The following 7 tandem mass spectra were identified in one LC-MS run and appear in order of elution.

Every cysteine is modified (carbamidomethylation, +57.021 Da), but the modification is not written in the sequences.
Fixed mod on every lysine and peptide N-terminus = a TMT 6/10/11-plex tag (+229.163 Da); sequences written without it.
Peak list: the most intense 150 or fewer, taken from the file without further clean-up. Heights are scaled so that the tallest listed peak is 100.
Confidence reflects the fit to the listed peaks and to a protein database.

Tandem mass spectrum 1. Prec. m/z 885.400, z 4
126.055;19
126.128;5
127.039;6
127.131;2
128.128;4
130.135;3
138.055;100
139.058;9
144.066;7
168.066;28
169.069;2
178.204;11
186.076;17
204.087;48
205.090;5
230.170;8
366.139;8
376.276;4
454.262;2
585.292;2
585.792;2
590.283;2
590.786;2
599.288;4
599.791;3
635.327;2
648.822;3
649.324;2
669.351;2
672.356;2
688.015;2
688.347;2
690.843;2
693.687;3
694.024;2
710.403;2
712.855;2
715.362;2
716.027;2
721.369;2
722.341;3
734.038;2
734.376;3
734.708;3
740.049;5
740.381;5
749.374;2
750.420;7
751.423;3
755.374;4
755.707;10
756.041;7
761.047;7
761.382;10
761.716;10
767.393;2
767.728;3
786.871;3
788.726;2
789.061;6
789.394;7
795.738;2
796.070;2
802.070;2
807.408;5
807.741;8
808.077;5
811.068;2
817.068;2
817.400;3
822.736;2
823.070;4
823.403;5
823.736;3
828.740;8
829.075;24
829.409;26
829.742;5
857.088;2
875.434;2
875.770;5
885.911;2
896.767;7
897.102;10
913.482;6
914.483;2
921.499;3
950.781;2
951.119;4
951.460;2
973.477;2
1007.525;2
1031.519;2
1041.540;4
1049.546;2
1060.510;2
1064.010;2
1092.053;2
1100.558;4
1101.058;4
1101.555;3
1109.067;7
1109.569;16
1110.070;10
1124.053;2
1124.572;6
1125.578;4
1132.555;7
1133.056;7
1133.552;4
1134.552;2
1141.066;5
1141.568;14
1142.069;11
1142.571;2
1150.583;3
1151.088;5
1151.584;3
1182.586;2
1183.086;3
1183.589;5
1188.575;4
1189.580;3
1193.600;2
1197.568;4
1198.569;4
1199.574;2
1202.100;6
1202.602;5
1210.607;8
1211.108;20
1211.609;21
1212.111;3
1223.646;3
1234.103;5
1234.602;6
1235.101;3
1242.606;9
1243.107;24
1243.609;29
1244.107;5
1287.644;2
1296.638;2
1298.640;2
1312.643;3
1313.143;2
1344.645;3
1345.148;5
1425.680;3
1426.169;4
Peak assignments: 138.055 HexNAc fragment oxonium; 204.087 HexNAc oxonium; 1243.609 Y2²⁺ iso2; 168.066 HexNAc-2H2O oxonium; 1243.107 Y2²⁺ iso1; 186.076 HexNAc-H2O oxonium; 1141.568 Y1²⁺ iso1; 1142.069 Y1²⁺ iso2; 761.382 Y1³⁺ iso1; 761.716 Y1³⁺ iso2; 1242.606 Y2²⁺; 139.058 HexNAc fragment oxonium iso1; 366.139 HexHexNAc oxonium; 230.170 cleaved tag; 828.740 Y2³⁺; 144.066 HexNAc fragment oxonium; 761.047 Y1³⁺; 1141.066 Y1²⁺; 1244.107 Y2²⁺ iso3; 205.090 HexNAc oxonium iso1; 126.128 reporter ion; 128.128 reporter ion; 376.276 y1; 921.499 y6-CH4SO; 130.135 reporter ion; 127.131 reporter ion; 1142.571 Y1²⁺ iso3; 454.262 b2; 669.351 b4; 710.403 y4; 169.069 HexNAc-2H2O oxonium iso1
Sequences that fit: {"SHTN(HexNAc4Hex4)TSHVM(ox)QYGNK": 0.90}

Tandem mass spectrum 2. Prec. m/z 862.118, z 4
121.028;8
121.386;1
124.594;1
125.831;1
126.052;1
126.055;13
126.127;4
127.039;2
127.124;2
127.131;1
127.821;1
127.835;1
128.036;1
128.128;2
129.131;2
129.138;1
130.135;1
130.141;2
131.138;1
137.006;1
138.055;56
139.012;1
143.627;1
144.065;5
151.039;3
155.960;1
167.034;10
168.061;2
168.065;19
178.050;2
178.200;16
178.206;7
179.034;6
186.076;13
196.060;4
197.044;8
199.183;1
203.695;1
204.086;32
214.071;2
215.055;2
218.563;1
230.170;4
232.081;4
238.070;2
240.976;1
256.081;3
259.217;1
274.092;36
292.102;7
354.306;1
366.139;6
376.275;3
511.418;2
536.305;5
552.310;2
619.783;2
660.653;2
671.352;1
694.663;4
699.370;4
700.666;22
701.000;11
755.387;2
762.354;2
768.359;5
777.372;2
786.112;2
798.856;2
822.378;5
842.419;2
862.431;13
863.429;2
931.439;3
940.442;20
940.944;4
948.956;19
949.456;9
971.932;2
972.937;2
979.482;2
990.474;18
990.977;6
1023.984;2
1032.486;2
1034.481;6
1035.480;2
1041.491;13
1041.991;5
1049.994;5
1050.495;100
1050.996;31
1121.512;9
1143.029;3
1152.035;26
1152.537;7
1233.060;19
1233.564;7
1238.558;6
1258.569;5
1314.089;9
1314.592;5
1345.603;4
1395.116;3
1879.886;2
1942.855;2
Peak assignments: 1050.495 Y1²⁺; 138.055 HexNAc fragment oxonium; 274.092 NeuAc-H2O oxonium; 204.086 HexNAc oxonium; 1050.996 Y1²⁺ iso1; 1152.035 Y2²⁺; 700.666 Y1³⁺; 1233.060 Y3²⁺; 948.956 Y0²⁺; 168.065 HexNAc-2H2O oxonium; 186.076 HexNAc-H2O oxonium; 701.000 Y1³⁺ iso1; 1314.089 Y4²⁺; 1121.512 y7; 949.456 Y0²⁺ iso1; 1152.537 Y2²⁺ iso1; 1233.564 Y3²⁺ iso1; 292.102 NeuAc oxonium; 1034.481 y6; 366.139 HexHexNAc oxonium; 144.065 HexNAc fragment oxonium; 768.359 Y2³⁺; 822.378 Y3³⁺; 1314.592 Y4²⁺ iso1; 536.305 y2; 1258.569 y8; 126.127 reporter ion; 1345.603 y9; 699.370 y3; 230.170 cleaved tag; 376.275 y1; 1395.116 Y5²⁺; 128.128 reporter ion; 1035.480 y6 iso1; 130.141 reporter ion; 798.856 y11²⁺; 129.131 reporter ion; 552.310 b3; 127.124 reporter ion; 131.138 reporter ion; 127.131 reporter ion; 129.138 reporter ion; 130.135 reporter ion
Sequences that fit: {"AN(HexNAc3Hex4NeuAc1)HSHSGDYYCK": 0.90}

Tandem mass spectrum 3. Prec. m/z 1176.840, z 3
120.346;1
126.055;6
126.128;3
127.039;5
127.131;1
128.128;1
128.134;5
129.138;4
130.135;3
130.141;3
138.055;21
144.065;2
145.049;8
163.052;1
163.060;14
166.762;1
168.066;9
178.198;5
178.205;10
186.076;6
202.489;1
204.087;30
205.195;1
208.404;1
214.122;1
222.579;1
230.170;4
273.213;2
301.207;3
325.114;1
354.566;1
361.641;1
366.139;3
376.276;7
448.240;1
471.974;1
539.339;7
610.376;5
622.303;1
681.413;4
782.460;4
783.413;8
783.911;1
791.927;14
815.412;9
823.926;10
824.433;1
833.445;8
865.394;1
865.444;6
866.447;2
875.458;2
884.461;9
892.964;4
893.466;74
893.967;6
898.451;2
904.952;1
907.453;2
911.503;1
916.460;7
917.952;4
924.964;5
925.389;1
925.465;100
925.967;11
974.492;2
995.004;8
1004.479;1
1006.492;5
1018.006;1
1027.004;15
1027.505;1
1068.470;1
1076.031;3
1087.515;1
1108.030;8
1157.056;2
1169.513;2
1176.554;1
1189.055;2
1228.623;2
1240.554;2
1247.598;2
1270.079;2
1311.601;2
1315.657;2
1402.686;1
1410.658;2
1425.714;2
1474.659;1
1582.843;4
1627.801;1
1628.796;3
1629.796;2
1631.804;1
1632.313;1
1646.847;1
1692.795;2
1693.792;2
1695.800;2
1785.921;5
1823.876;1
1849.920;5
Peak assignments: 925.465 Y1²⁺; 204.087 HexNAc oxonium; 138.055 HexNAc fragment oxonium; 1027.004 Y2²⁺; 925.967 Y1²⁺ iso1; 823.926 Y0²⁺; 168.066 HexNAc-2H2O oxonium; 1108.030 Y3²⁺; 376.276 y1; 539.339 y2; 186.076 HexNAc-H2O oxonium; 610.376 y3; 1849.920 Y1; 128.134 reporter ion; 681.413 y4; 129.138 reporter ion; 230.170 cleaved tag; 782.460 y5; 130.141 reporter ion; 130.135 reporter ion; 301.207 b1; 366.139 HexHexNAc oxonium; 126.128 reporter ion; 273.213 a1; 1189.055 Y4²⁺; 1270.079 Y5²⁺; 144.065 HexNAc fragment oxonium; 1646.847 Y0; 448.240 b2; 865.394 b6; 911.503 y6; 1027.505 Y2²⁺ iso1; 127.131 reporter ion; 128.128 reporter ion; 824.433 Y0²⁺ iso1
Sequences that fit: {"AM(ox)SSNETAAYK, glycosylated (about 1882 Da of glycan, composition uncertain)": 0.90}

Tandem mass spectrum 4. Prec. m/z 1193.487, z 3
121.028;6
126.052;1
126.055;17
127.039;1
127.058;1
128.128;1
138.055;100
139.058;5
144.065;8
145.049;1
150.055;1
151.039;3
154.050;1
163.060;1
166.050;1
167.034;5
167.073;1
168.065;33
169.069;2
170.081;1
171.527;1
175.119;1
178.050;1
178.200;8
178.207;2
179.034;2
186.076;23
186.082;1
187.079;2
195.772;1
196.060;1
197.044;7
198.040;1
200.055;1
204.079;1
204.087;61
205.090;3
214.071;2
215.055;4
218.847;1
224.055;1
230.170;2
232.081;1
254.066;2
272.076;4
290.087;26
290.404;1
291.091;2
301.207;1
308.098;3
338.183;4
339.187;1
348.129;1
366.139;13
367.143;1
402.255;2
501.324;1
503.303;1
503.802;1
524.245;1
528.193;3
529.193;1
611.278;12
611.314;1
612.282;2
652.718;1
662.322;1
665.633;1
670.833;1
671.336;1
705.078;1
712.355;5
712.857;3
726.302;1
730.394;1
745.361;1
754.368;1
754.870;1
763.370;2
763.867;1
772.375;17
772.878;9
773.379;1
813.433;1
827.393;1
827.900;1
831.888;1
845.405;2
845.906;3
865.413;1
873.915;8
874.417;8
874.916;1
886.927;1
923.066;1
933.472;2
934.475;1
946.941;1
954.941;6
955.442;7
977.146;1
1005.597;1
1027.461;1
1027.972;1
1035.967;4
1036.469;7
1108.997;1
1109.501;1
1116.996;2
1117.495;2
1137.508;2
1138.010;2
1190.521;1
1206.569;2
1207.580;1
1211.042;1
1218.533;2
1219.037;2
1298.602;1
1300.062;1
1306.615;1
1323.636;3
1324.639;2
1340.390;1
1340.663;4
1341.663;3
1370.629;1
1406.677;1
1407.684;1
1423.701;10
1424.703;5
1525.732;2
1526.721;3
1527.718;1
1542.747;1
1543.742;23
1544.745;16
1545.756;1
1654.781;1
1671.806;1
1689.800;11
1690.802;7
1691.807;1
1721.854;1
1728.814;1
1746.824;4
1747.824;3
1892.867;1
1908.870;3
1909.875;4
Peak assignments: 138.055 HexNAc fragment oxonium; 204.087 HexNAc oxonium; 168.065 HexNAc-2H2O oxonium; 290.087 NeuGc-H2O oxonium; 1543.742 Y1; 186.076 HexNAc-H2O oxonium; 772.375 Y1²⁺; 1544.745 Y1 iso1; 366.139 HexHexNAc oxonium; 611.278 y5; 1689.800 Y1+Fuc; 772.878 Y1²⁺ iso1; 873.915 Y2²⁺; 144.065 HexNAc fragment oxonium; 874.417 Y2²⁺ iso1; 1690.802 Y1+Fuc iso1; 955.442 Y3²⁺ iso1; 1036.469 Y4²⁺ iso1; 954.941 Y3²⁺; 139.058 HexNAc fragment oxonium iso1; 338.183 y2; 1340.663 Y0; 1746.824 Y2; 1035.967 Y4²⁺; 1909.875 Y3 iso1; 528.193 Hex2HexNAc oxonium; 1747.824 Y2 iso1; 1908.870 Y3; 308.098 NeuGc oxonium; 845.906 Y1+Fuc²⁺ iso1; 205.090 HexNAc oxonium iso1; 1341.663 Y0 iso1; 612.282 y5 iso1; 845.405 Y1+Fuc²⁺; 169.069 HexNAc-2H2O oxonium iso1; 1117.495 Y5²⁺ iso1; 1116.996 Y5²⁺; 187.079 HexNAc-H2O oxonium iso1; 291.091 NeuGc-H2O oxonium iso1; 230.170 cleaved tag; 402.255 b2; 367.143 HexHexNAc oxonium iso1; 1892.867 Y2+Fuc; 726.302 y6; 301.207 b1; 946.941 Y2+Fuc²⁺; 874.916 Y2²⁺ iso2; 1545.756 Y1 iso2; 1691.807 Y1+Fuc iso2; 773.379 Y1²⁺ iso2; 339.187 y2 iso1; 529.193 Hex2HexNAc oxonium iso1; 128.128 reporter ion
Sequences that fit: {"ATVN(HexNAc4Hex6Fuc1NeuGc1)DSGEYR": 0.90}

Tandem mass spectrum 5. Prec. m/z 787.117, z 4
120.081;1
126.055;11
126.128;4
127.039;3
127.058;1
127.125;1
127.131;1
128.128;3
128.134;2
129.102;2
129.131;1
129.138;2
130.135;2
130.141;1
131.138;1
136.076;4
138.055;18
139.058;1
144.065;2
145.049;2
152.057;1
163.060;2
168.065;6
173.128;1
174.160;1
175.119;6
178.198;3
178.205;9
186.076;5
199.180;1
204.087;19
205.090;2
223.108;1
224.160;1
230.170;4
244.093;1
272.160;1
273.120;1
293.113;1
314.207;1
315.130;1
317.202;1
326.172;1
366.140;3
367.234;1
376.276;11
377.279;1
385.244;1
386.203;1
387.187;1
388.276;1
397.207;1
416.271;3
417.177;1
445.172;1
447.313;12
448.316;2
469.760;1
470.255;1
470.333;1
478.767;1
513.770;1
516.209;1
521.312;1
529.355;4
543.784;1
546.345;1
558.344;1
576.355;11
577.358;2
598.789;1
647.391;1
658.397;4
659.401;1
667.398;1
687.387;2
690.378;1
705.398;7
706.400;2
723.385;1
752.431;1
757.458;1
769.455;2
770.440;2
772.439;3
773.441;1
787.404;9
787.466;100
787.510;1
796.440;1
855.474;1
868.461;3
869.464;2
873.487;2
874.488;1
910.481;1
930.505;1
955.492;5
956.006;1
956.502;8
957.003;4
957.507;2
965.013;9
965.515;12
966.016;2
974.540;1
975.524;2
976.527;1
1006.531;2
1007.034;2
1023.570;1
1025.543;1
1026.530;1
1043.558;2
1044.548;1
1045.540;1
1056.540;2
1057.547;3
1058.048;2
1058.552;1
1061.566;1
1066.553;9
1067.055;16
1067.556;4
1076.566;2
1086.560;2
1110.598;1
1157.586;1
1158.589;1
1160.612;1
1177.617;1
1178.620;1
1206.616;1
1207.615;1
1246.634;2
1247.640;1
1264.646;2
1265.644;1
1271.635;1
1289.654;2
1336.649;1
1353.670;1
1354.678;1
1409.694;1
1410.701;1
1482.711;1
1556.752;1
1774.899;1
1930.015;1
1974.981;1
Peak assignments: 204.087 HexNAc oxonium; 138.055 HexNAc fragment oxonium; 1067.055 Y1²⁺ iso1; 965.515 Y0²⁺ iso1; 447.313 y2; 376.276 y1; 576.355 y3; 1066.553 Y1²⁺; 965.013 Y0²⁺; 705.398 y4; 168.065 HexNAc-2H2O oxonium; 186.076 HexNAc-H2O oxonium; 955.492 y6; 1067.556 Y1²⁺ iso2; 230.170 cleaved tag; 658.397 b4; 136.076 immonium Y; 126.128 reporter ion; 529.355 b3; 868.461 y5; 416.271 b2; 128.128 reporter ion; 772.439 b5; 366.140 HexHexNAc oxonium; 577.358 y3 iso1; 130.135 reporter ion; 706.400 y4 iso1; 873.487 b6; 869.464 y5 iso1; 966.016 Y0²⁺ iso2; 1056.540 y7; 128.134 reporter ion; 144.065 HexNAc fragment oxonium; 687.387 y4-H2O; 448.316 y2 iso1; 205.090 HexNAc oxonium iso1; 1043.558 b8-H2O; 129.138 reporter ion; 377.279 y1 iso1; 130.141 reporter ion; 127.131 reporter ion; 558.344 y3-H2O; 129.131 reporter ion; 139.058 HexNAc fragment oxonium iso1; 317.202 b1; 1044.548 b8-NH3; 131.138 reporter ion; 1158.589 y8 iso1; 1061.566 b8; 1353.670 b10; 127.125 reporter ion; 659.401 b4 iso1; 1482.711 b11; 1157.586 y8; 388.276 a2; 855.474 b6-H2O; 1354.678 b10 iso1; 1336.649 b10-NH3; 244.093 int. EN; 974.540 b7; 773.441 b5 iso1; 1271.635 y9; 224.160 y2²⁺; 874.488 b6 iso1; 293.113 int. YE
Sequences that fit: {"SVLEN(HexNAc2Hex5)TTSYEEAK": 0.90}

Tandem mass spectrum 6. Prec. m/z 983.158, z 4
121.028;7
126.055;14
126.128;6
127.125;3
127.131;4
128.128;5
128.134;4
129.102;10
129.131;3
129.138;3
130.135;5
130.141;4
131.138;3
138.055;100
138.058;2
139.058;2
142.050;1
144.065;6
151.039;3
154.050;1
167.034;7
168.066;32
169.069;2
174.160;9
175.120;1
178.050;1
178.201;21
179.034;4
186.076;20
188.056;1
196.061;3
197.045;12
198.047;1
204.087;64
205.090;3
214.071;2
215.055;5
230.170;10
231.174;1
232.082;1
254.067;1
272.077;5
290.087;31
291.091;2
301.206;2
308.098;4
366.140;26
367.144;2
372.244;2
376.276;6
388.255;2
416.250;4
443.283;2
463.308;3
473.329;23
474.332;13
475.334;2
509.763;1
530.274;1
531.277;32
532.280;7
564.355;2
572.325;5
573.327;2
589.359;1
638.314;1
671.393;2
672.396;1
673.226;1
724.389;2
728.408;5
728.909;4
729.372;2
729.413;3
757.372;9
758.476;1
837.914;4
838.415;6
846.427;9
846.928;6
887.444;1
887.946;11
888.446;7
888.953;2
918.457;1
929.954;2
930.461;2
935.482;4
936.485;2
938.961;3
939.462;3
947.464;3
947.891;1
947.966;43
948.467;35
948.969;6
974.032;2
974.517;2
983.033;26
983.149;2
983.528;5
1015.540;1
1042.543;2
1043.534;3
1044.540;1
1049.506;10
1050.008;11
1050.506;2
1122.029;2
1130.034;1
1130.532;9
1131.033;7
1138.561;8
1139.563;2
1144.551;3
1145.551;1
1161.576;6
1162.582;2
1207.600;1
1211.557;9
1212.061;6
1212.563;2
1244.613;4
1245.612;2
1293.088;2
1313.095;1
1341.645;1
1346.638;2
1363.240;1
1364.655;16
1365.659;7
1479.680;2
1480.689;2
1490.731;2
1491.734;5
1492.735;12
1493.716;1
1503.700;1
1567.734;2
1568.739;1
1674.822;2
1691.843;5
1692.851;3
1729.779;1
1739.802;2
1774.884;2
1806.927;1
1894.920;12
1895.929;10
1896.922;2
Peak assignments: 138.055 HexNAc fragment oxonium; 204.087 HexNAc oxonium; 947.966 Y1²⁺; 948.467 Y1²⁺ iso1; 531.277 b2; 168.066 HexNAc-2H2O oxonium; 290.087 NeuGc-H2O oxonium; 366.140 HexHexNAc oxonium; 186.076 HexNAc-H2O oxonium; 1894.920 Y1; 1050.008 Y2²⁺ iso1; 230.170 cleaved tag; 1895.929 Y1 iso1; 1049.506 Y2²⁺; 846.427 Y0²⁺; 757.372 b4; 1130.532 Y3²⁺; 532.280 b2 iso1; 1131.033 Y3²⁺ iso1; 1161.576 y8; 126.128 reporter ion; 144.065 HexNAc fragment oxonium; 948.969 Y1²⁺ iso2; 846.928 Y0²⁺ iso1; 376.276 y1; 128.128 reporter ion; 130.135 reporter ion; 1691.843 Y0; 127.131 reporter ion; 308.098 NeuGc oxonium; 130.141 reporter ion; 128.134 reporter ion; 416.250 b1; 935.482 y6; 129.131 reporter ion; 131.138 reporter ion; 1144.551 y8-NH3; 129.138 reporter ion; 205.090 HexNAc oxonium iso1; 127.125 reporter ion; 1692.851 Y0 iso1; 463.308 y2; 139.058 HexNAc fragment oxonium iso1; 367.144 HexHexNAc oxonium iso1; 724.389 y4; 1896.922 Y1 iso2; 564.355 y3; 1050.506 Y2²⁺ iso2; 729.372 a4; 1162.582 y8 iso1; 388.255 a1; 291.091 NeuGc-H2O oxonium iso1; 169.069 HexNAc-2H2O oxonium iso1; 936.485 y6 iso1; 918.457 y6-NH3; 1145.551 y8-NH3 iso1; 231.174 cleaved tag iso1
Sequences that fit: {"WDPEPN(HexNAc4Hex5NeuGc2)CTSK isolated at M+1": 0.90}

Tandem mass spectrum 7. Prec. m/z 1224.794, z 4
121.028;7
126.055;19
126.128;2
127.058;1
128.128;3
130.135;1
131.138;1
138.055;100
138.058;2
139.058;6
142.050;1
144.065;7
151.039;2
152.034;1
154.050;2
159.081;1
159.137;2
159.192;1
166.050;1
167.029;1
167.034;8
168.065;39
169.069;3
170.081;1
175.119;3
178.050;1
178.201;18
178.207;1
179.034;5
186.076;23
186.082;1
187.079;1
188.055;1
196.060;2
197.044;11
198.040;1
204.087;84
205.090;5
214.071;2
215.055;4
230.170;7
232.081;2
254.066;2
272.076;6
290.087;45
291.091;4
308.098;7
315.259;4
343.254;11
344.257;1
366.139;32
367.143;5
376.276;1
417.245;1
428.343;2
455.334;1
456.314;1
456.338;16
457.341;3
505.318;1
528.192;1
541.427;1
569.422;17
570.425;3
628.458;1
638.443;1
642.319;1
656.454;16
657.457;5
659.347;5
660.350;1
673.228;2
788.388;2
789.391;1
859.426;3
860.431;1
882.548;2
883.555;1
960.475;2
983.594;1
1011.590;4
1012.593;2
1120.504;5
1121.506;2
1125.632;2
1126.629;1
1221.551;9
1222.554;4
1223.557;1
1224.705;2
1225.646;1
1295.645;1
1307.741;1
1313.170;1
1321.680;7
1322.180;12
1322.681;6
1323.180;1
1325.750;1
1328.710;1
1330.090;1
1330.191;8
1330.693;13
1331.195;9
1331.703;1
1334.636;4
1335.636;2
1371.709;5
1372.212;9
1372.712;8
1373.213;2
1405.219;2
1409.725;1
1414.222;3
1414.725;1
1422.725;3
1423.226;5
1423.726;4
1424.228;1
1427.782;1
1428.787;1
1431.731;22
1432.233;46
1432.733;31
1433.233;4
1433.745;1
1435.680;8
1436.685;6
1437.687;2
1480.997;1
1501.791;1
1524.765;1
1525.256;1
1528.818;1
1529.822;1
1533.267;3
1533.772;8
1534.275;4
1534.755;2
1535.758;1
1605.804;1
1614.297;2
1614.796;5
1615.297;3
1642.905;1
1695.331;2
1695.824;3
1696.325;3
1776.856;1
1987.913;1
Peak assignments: 138.055 HexNAc fragment oxonium; 204.087 HexNAc oxonium; 1432.233 Y1²⁺ iso1; 290.087 NeuGc-H2O oxonium; 168.065 HexNAc-2H2O oxonium; 366.139 HexHexNAc oxonium; 1432.733 Y1²⁺ iso2; 186.076 HexNAc-H2O oxonium; 1431.731 Y1²⁺; 569.422 b3; 656.454 b4; 456.338 b2; 1330.693 Y0²⁺ iso1; 343.254 b1; 1331.195 Y0²⁺ iso2; 1221.551 y10; 1435.680 y12; 1330.191 Y0²⁺; 1533.772 Y2²⁺ iso1; 308.098 NeuGc oxonium; 230.170 cleaved tag; 144.065 HexNAc fragment oxonium; 1436.685 y12 iso1; 139.058 HexNAc fragment oxonium iso1; 657.457 b4 iso1; 1120.504 y9; 659.347 y5; 1614.796 Y3²⁺ iso1; 367.143 HexHexNAc oxonium iso1; 205.090 HexNAc oxonium iso1; 315.259 a1; 1011.590 b7; 1222.554 y10 iso1; 291.091 NeuGc-H2O oxonium iso1; 1534.275 Y2²⁺ iso2; 1334.636 y11; 1433.233 Y1²⁺ iso3; 457.341 b2 iso1; 175.119 y1; 570.425 b3 iso1; 1615.297 Y3²⁺ iso2; 1695.824 Y4²⁺ iso1; 859.426 y7; 1533.267 Y2²⁺; 1696.325 Y4²⁺ iso2; 169.069 HexNAc-2H2O oxonium iso1; 128.128 reporter ion; 882.548 b6; 1121.506 y9 iso1; 1125.632 b8; 960.475 y8; 1534.755 y13; 126.128 reporter ion; 788.388 y6; 1335.636 y11 iso1; 1437.687 y12 iso2; 428.343 a2; 1012.593 b7 iso1; 1695.331 Y4²⁺; 1614.297 Y3²⁺; 130.135 reporter ion; 541.427 a3; 660.350 y5 iso1; 344.257 b1 iso1; 628.458 a4; 528.192 Hex2HexNAc oxonium; 417.245 y3; 1126.629 b8 iso1; 187.079 HexNAc-H2O oxonium iso1; 1331.703 Y0²⁺ iso3; 789.391 y6 iso1; 1307.741 b10-H2O; 638.443 b4-H2O; 883.555 b6 iso1; 131.138 reporter ion; 983.594 a7; 860.431 y7 iso1; 1223.557 y10 iso2; 1535.758 y13 iso1
Sequences that fit: {"IIISPEEN(HexNAc4Hex5NeuGc2)VTLTCTAENQLER": 0.90}

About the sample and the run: Organism of origin: Mus musculus. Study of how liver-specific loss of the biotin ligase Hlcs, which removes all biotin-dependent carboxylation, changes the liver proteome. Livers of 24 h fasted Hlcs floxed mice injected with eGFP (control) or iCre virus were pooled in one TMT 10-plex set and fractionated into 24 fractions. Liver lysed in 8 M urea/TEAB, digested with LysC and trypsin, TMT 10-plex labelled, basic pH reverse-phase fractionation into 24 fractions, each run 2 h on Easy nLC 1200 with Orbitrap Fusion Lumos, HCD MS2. Experimental condition: run type: fraction series; material: liver; genotype: Hlcs floxed; time: 24 h fasted; tmt mix: eGFP-injected control and iCre-injected Hlcs liver knockout; fraction: 18. The protease used was trypsin. For these measurements the instrument was Orbitrap Fusion Lumos and fragmentation was done by HCD.